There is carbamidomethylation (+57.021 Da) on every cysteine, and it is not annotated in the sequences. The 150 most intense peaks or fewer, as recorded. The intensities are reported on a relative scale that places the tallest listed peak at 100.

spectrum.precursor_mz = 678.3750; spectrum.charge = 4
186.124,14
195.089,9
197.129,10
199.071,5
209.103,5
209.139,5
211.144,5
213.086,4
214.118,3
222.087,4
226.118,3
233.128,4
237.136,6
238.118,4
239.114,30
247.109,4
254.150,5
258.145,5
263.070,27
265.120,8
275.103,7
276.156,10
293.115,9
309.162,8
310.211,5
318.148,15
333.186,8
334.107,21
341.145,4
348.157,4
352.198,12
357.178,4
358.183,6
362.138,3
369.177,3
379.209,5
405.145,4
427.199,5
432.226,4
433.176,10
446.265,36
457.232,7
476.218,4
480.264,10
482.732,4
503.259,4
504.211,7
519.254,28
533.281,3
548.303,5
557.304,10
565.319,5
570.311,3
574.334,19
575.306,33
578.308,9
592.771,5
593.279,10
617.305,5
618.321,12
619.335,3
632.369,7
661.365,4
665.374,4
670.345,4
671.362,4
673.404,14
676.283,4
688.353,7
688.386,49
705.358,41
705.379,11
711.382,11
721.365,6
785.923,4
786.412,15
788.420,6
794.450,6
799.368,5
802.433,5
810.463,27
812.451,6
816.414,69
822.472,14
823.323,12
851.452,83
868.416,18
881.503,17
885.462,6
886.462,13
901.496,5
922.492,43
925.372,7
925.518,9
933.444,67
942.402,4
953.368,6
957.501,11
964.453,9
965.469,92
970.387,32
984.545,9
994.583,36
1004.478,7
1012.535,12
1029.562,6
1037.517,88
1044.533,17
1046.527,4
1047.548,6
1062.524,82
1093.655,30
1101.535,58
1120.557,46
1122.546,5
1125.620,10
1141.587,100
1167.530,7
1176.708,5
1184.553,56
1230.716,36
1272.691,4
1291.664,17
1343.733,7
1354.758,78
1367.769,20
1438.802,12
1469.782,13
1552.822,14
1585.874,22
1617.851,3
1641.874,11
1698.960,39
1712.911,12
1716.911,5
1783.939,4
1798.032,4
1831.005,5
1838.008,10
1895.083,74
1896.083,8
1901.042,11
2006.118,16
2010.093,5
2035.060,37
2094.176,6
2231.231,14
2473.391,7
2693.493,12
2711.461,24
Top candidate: THLQHAQPVLFAHHVLAHVQALSR
Estimated probability: 99%
Also possible: none
PTMs: none | Chemical formula: C123H192N40O30 | Theoretical neutral mass: 2709.4728 Da | Matched intensity: 27% | Backbone bonds with an ion: 18 of 23 | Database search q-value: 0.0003 | Protein: Argininosuccinate lyase (argH, A0ABY3ZA43) | Protein positions: 162-185 | Species: Streptomyces rimosus | Order not shown by the fragments: T1-H2, Q20-R24
Matched peaks:
y(5)	574.334
y(6) +V	673.404
y(7) +H	810.463
y(8) +A	881.503
y(9) +L	994.583
y(10) +V	1093.655
y(11) +H	1230.716
y(12) +H	1367.769
y(13) +A	1438.802
y(14) +F	1585.874
y(15) +L	1698.960
y(16) +V	1798.032
y(17) +P	1895.083
y(17)(3+)	632.369
y(19) +AQ	2094.176
y(20) +H	2231.231
b(2) +TH	239.114
b(3) +L	352.198
b(4) +Q	480.264
b(5)(2+) +H	309.162
b(6) +A	688.353
b(7) +Q	816.414
b(8)(2+) +P	457.232
b(9) +V	1012.535
b(10) +L	1125.620
b(11) +F	1272.691
b(12) +A	1343.733
b(14) +HH	1617.851
b(15) +V	1716.911
b(17) +LA	1901.042
y(5)-17	557.304
y(13)-17(2+)	711.382
y(18)-17	2006.118
b(6)-18	670.345
a(7)	788.420
a(9)	984.545
internal-PVL	310.211
internal-HLQ	379.209
y(17)+i	1896.083

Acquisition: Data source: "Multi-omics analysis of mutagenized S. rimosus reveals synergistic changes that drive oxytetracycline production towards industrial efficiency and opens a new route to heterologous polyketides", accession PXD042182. In terms of species, the sample is from Streptomyces rimosus subsp. rimosus. The digest was prepared with trypsin. MS/MS acquired on Q Exactive HF. Fragments with a clear isotope pattern were recalculated as singly charged ions.